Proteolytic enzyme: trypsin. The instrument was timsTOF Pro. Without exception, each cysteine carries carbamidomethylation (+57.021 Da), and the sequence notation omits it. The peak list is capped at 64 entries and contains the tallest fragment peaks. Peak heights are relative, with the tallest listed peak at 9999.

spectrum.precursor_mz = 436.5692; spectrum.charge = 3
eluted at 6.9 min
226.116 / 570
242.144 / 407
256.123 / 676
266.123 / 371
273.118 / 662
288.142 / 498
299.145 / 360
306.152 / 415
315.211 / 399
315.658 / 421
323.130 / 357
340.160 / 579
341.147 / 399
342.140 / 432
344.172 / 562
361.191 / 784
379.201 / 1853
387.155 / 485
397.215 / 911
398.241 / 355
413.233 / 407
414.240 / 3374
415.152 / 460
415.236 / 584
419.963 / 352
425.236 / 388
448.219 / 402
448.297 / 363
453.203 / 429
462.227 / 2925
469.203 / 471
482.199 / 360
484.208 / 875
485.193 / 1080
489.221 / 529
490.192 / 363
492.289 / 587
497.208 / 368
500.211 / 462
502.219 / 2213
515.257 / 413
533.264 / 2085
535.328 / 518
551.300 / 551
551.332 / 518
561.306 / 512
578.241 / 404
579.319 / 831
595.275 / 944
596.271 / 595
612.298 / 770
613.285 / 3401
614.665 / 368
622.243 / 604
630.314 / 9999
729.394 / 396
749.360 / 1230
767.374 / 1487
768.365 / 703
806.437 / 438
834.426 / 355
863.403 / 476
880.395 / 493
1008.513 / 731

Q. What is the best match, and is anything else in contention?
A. VSILQHPASNNK
Certainty: 99%

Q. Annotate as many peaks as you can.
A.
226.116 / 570 ?
242.144 / 407 ?
256.123 / 676 ?
266.123 / 371 internal QH
273.118 / 662 internal ASN
288.142 / 498 ?
299.145 / 360 ?
306.152 / 415 internal HPA
315.211 / 399 ?
315.658 / 421 y6^2
323.130 / 357 ?
340.160 / 579 ?
341.147 / 399 ?
342.140 / 432 ?
344.172 / 562 ?
361.191 / 784 ?
379.201 / 1853 ?
387.155 / 485 ?
397.215 / 911 ?
398.241 / 355 ?
413.233 / 407 ?
414.240 / 3374 ?
415.152 / 460 ?
415.236 / 584 ?
419.963 / 352 ?
425.236 / 388 ?
448.219 / 402 y8^2
448.297 / 363 ?
453.203 / 429 ?
462.227 / 2925 y4
469.203 / 471 ?
482.199 / 360 ?
484.208 / 875 internal PASNN
485.193 / 1080 ?
489.221 / 529 ?
490.192 / 363 ?
492.289 / 587 internal ILQH
497.208 / 368 ?
500.211 / 462 ?
502.219 / 2213 ?
515.257 / 413 y5-H2O
533.264 / 2085 y5
535.328 / 518 ?
551.300 / 551 ?
551.332 / 518 ?
561.306 / 512 y10^2
578.241 / 404 ?
579.319 / 831 ?
595.275 / 944 ?
596.271 / 595 ?
612.298 / 770 ?
613.285 / 3401 y6-NH3
614.665 / 368 ?
622.243 / 604 ?
630.314 / 9999 y6
729.394 / 396 ?
749.360 / 1230 y7-H2O
767.374 / 1487 y7
768.365 / 703 ?
806.437 / 438 ?
834.426 / 355 ?
863.403 / 476 ?
880.395 / 493 ?
1008.513 / 731 y9

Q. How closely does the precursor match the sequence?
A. Error -10.4 ppm vs. calculated m/z 436.5737.

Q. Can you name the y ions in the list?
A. y4, y5, y6, y7, y8, y9 and y10.